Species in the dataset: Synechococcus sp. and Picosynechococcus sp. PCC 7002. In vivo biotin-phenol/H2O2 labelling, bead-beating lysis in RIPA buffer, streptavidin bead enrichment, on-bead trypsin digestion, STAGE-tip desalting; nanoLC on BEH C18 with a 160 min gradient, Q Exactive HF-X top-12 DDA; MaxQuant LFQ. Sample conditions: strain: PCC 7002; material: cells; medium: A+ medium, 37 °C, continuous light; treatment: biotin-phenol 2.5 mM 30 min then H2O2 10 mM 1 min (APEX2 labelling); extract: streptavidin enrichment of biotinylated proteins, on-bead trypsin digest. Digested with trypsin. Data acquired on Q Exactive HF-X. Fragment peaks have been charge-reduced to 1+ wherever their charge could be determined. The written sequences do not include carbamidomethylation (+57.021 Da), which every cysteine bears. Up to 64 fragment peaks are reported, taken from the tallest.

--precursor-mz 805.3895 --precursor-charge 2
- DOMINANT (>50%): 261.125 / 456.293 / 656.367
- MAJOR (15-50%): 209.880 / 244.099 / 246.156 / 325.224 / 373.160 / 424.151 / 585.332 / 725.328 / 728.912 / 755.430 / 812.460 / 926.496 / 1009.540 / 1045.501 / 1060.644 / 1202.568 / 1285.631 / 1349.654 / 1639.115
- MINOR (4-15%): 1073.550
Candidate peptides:
1. IM(+15.99)FEM(+15.99)NGVAEPIAR [very high, 99%]
Modified residues: oxidation on M2 and oxidation on M5
Chemical formula: C69H112N18O22S2
Theoretical neutral mass: 1608.7640 Da
Precursor mass error: +0.3 ppm
Matched intensity: 68%
Bond coverage: 10 of 13
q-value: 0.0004
Precursor neutral mass: 1608.764 Da
Residues the ladder does not order: I1-M2, P11-I12, A13-R14
Peak labels:
y2: 246.156
y4: 456.293
y5: 585.332
y6: 656.367
y7: 755.430
y8: 812.460
y9: 926.496
y10: 1073.550
y11: 1202.568
y12: 1349.654
b2: 261.125
y10-CH4SO: 1009.540
int M(+15.99)FE: 424.151